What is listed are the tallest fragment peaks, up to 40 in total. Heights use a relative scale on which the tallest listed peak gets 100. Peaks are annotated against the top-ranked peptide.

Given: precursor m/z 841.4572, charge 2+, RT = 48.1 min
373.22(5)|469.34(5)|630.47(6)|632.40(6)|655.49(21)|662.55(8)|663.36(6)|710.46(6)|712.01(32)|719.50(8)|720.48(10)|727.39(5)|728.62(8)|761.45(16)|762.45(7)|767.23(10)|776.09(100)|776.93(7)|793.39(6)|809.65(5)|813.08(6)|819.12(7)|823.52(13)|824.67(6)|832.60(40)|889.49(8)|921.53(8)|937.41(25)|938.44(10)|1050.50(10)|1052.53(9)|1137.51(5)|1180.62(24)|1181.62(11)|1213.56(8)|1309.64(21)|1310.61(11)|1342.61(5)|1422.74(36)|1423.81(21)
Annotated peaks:
y3	373.22
y5	630.47
y6	793.39
y7	921.53
y8	1050.50
y9	1213.56
y10	1342.61
y11^2	728.62
b4	469.34
b5	632.40
b6	761.45
b7	889.49
b8	1052.53
b9	1180.62
b10	1309.64
b10^2	655.49
b11	1422.74
b11^2	712.01
y11-H2O^2	719.50
b12^2 or y12-H2O^2	776.09
prec-H2O^2	832.60
b6 M+1	762.45
b9 M+1	1181.62
b10 M+1	1310.61
b11 M+1	1423.81
Top candidate: LLLEYEKYQELQL
How sure: 99%
Mods: none
Elemental formula: C79H124N16O24
Calculated monoisotopic mass: 1680.8974 Da
Explained intensity: 77%
Bonds covered: 10 of 12
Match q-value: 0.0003
Residues the ladder does not order: Q12-L13

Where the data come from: Sample conditions: run type: standard; material: synthetic tryptic peptide pool. MS/MS on Orbitrap Fusion ETD, fragmentation by CID. Fragment tolerance: 0.5 m/z. Source: synthetic peptides.